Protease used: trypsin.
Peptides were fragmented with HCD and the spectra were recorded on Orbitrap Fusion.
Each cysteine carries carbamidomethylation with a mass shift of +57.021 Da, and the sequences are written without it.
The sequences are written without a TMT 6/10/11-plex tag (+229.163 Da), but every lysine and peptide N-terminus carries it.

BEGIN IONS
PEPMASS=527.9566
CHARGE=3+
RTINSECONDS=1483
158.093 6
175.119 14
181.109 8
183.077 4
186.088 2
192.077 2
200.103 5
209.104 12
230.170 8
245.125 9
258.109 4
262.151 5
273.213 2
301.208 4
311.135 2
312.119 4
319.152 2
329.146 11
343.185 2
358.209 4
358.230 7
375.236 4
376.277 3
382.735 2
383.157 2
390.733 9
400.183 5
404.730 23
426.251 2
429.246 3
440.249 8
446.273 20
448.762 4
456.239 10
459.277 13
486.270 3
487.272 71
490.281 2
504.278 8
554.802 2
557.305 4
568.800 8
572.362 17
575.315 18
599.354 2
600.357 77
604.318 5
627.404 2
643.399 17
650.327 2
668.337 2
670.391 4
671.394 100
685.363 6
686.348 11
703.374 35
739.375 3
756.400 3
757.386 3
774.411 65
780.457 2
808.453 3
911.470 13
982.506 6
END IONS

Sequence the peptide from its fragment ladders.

The precursor appears at m/z 527.9566 with charge 3+; its neutral mass is 1580.848 Da.

Starting from water plus a proton (19.018), the y series reads from the C-terminus:
y1 175.119: +156.101 = R
y2 262.151: +87.032 = S
y3 375.236: +113.085 = L/I
y4 446.273: +71.037 = A
y5 575.315: +129.042 = E
y6 703.374: +128.059 = Q
y7 774.411: +71.037 = A
y8 911.470: +137.059 = H
y9 982.506: +71.036 = A
From the last y ion to the whole peptide (MH+): 599.35 = a gap, not read here

b series, read from the N-terminus, starting from a proton (1.007):
b1 301.208: +300.201 = A with the terminal +229.16
b2 358.230: +57.022 = G
b3 487.272: +129.042 = E
b4 600.357: +113.085 = L/I
b5 671.394: +71.037 = A
b6 808.453: +137.059 = H

It matches AGELAHAQEALSR, which is 1580.847 Da by calculation. Caveat: nothing in these steps tells L from I.

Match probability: 99%
Peak identities: y1 (175.119) | y2 (262.151) | y3 (375.236) | y4 (446.273) | y5 (575.315) | y6 (703.374) | y7 (774.411) | y8 (911.470) | y8 2+ (456.239) | y9 (982.506) | b1 (301.208) | b2 (358.230) | b3 (487.272) | b4 (600.357) | b5 (671.394) | b6 (808.453) | b6 2+ (404.730) | b7 2+ (440.249) | b8 2+ (504.278) | b9 2+ (568.800) | b10 2+ (604.318) | y1-NH3 (158.093) | y2-NH3 (245.125) | y3-NH3 (358.209) | y4-NH3 (429.246) | y5-H2O (557.305) | y6-H2O (685.363) | y6-NH3 (686.348) | y6-H2O 2+ (343.185) | y7-H2O (756.400) | y7-NH3 (757.386) | a1 (273.213) | a3 (459.277) | a4 (572.362) | a5 (643.399) | a6 (780.457) | internal-AH-CO (181.109) | internal-AQ (200.103) | internal-AH (209.104) | internal-QE (258.109) | internal-AQE-H2O (311.135) | internal-AQE (329.146) | internal-AQEA (400.183) | whole tag (230.170)